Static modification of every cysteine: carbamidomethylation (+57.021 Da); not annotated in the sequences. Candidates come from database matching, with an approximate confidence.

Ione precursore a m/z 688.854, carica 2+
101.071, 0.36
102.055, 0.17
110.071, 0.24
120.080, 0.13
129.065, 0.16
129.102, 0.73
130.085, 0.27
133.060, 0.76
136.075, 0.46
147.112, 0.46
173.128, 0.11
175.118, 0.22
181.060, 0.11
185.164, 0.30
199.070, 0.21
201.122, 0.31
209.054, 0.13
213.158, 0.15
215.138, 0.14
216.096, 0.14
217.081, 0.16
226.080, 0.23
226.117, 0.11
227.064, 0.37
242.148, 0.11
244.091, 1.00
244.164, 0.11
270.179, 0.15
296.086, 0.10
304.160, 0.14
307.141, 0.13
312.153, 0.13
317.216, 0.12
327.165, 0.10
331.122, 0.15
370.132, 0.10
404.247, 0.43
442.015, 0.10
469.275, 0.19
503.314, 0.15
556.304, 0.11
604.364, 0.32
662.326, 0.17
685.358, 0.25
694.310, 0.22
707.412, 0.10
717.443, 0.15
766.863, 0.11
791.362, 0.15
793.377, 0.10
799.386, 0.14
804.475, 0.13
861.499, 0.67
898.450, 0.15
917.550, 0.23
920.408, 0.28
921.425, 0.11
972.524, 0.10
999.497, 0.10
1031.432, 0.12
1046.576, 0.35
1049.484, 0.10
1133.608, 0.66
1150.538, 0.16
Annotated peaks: 147.112 -> y1 +K, 317.216 -> y3 +GL, 404.247 -> y4 +S, 503.314 -> y5 +V, 604.364 -> y6 +T, 717.443 -> y7 +L, 804.475 -> y8 +S, 861.499 -> y9 +G, 1046.576 -> y11 +GQ, 1133.608 -> y12 +S, 244.091 -> b2 +DQ, 331.122 -> b3 +S, 129.102 -> y1-H2O, 130.085 -> y1-NH3, 972.524 -> y10-NH3, 226.080 -> b2-H2O, 227.064 -> b2-NH3, 370.132 -> b4-H2O, 216.096 -> a2, 101.071 -> Q immonium
Hits:
#1 DQSGQGSLTVSGLK (confident, 99%)
Mods: none | Formula: C56H97N17O23 | Theoretical neutral mass: 1375.6943 Da | Bond coverage: 10 of 13 | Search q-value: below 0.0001 | Stretches of unproven order: D1-Q2, G4-Q5, G12-L13

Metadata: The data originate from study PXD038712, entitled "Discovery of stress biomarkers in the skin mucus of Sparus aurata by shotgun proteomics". Organism(s): Sparus aurata. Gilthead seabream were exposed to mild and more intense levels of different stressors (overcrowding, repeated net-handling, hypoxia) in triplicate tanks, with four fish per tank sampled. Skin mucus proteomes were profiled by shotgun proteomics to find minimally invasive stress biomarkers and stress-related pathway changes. The proteins underwent trypsin digestion. Analysis was carried out on Q Exactive.